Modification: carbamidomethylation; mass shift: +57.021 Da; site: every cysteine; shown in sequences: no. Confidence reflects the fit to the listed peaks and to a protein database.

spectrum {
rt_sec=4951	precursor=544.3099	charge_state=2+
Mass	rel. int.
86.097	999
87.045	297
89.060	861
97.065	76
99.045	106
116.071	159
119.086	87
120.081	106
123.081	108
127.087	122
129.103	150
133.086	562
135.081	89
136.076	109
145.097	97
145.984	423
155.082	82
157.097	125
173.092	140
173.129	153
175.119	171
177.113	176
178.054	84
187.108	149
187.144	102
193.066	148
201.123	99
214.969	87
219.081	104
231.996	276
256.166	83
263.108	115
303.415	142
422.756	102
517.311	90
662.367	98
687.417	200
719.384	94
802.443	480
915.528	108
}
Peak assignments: {"y1": 175.119, "y4": 517.311, "y6": 687.417, "y7": 802.443, "y8": 915.528, "b2": 173.092, "b2-H2O": 155.082, "a2": 145.097, "immonium L/I": 86.097}
Peptide: ATLN[Deamidated]GLTQLR - 99%
Elemental formula: C46H82N14O16
Protein's organism: Candidatus Nitrospira

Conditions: The sample was sourced from Candidatus Nitrospira inopinata. Digestion was done with trypsin. How were the spectra acquired? On Q Exactive HF, using HCD.